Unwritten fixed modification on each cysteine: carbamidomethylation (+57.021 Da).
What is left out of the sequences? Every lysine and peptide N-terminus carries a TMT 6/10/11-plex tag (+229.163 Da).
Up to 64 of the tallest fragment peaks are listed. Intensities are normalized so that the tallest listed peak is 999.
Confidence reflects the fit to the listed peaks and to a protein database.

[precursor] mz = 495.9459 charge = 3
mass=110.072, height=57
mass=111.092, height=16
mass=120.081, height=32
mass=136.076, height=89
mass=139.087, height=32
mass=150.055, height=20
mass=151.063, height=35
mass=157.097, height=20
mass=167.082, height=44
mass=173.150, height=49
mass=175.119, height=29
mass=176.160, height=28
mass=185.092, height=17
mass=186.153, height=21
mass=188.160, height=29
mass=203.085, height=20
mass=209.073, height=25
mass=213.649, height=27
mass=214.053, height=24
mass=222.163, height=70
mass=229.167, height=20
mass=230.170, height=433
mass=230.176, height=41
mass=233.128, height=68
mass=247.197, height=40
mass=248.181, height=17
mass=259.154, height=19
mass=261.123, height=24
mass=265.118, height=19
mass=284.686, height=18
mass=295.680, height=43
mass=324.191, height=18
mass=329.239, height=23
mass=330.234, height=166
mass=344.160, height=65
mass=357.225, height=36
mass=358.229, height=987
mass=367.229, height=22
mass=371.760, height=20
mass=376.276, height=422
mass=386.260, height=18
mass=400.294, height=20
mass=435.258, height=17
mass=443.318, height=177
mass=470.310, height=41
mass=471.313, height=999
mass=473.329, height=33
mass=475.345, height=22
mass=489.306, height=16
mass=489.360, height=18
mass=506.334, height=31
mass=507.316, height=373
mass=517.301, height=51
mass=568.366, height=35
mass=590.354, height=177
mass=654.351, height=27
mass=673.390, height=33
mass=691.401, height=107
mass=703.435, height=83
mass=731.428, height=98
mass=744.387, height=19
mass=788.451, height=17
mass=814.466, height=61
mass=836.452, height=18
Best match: QIPYTM[+15.9949]MK
Probability: 99%
PTMs: oxidation on M6; Error: +1.5 ppm; Matched intensity: 77%; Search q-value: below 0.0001
Fragment assignments: 471.313 -> b2, 358.229 -> b1, 230.170 -> cleaved tag, 376.276 -> y1, 507.316 -> y2, 443.318 -> a2, 590.354 -> y3-CH4SO, 330.234 -> a1, 691.401 -> y4-CH4SO, 731.428 -> b4, 136.076 -> Y immonium, 703.435 -> a4, 233.128 -> internal PY-CO, 814.466 -> b5-H2O, 568.366 -> b3, 654.351 -> y3, 261.123 -> internal PY, 265.118 -> internal YT, 489.306 -> y2-H2O

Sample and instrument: The sample is from Homo sapiens. Enzyme used for proteolysis: trypsin. Acquisition details: instrument Q Exactive HF, fragmentation HCD.